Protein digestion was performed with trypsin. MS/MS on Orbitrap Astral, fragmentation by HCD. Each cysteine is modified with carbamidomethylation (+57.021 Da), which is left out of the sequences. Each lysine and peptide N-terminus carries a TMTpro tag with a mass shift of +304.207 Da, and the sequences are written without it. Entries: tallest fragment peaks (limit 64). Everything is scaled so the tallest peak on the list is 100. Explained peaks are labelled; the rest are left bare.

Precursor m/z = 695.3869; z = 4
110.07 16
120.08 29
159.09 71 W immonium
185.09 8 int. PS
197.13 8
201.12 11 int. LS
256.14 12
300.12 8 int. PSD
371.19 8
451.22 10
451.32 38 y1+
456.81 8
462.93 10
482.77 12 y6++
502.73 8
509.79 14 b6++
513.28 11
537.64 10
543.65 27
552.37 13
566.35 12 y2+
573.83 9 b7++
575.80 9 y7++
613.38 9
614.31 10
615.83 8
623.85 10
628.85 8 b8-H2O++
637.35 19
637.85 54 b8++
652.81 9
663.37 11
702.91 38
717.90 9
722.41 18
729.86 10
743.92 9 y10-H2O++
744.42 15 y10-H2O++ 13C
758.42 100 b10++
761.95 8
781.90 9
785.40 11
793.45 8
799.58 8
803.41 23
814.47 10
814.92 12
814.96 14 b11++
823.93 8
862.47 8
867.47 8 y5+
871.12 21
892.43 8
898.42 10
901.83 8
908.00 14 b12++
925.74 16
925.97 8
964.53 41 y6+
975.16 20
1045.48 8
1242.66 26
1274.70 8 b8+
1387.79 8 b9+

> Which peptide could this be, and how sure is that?
RVELSEQQLQLWPSDVDK
Confidence: confident

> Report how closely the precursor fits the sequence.
Compared with the calculated m/z (695.3875), the error amounts to -0.9 ppm.

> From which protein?
2',3'-cyclic-nucleotide 3'-phosphodiesterase (CNP, P09543), residues 299 to 316.

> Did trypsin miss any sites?
1, located after R1.